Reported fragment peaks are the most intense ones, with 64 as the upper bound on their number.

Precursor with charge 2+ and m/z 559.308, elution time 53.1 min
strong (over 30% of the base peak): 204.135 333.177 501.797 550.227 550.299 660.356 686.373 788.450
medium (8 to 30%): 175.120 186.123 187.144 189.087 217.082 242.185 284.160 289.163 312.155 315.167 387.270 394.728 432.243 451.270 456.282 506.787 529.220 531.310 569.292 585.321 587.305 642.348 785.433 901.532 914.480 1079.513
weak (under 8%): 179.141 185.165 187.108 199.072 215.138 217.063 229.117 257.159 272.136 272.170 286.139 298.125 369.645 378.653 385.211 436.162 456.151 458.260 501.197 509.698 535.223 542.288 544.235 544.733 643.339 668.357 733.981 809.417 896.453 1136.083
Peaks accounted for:
y2 +GK	204.135
y3 +E	333.177
y4 +V	432.243
y5 +V	531.310
y6 +E	660.356
y7 +K	788.450
y7++	394.728
y8 +L	901.532
y8++	451.270
y9++ +T	501.797
b2 +DT	217.082
b4 +LK	458.260
b5 +E	587.305
b6 +V	686.373
b7 +V	785.433
b8 +E	914.480
y2-H2O	186.123
y2-NH3	187.108
y3-H2O	315.167
y5-H2O++	257.159
y6-H2O	642.348
y6-NH3	643.339
b2-H2O	199.072
b3-H2O	312.155
b5-H2O	569.292
b6-H2O	668.357
a2	189.087
precursor-H2O++	550.299
internal-TL-CO	187.144
internal-TL	215.138
internal-EV	229.117
internal-LK	242.185
internal-VEG	286.139
internal-KEVV	456.282
Ranked matches:
1. DTLKEVVEGK - 99%
Elemental formula: C48H84N12O18
Calculated mass: 1116.6027 Da
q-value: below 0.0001
Protein: 2-C-methyl-D-erythritol 4-phosphate cytidylyltransferase (ispD, O67343)
Organism: Aquifex aeolicus
Observed mass: 1116.601 Da
Residues the ladder does not order: G9-K10

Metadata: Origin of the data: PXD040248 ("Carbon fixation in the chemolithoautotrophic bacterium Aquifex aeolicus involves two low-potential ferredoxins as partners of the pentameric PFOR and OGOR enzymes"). Derived from Aquifex aeolicus. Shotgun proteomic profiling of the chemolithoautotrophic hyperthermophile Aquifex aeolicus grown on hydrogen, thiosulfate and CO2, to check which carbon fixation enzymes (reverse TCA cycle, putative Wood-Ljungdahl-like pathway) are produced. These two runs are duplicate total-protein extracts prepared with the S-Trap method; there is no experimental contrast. Sample conditions: strain: VF5; material: cells; medium: SME mineral medium with H2/CO2 and thiosulfate; time: late exponential phase; extract: soluble fraction. Proteolysis: trypsin. Spectra were recorded on Q Exactive using HCD fragmentation.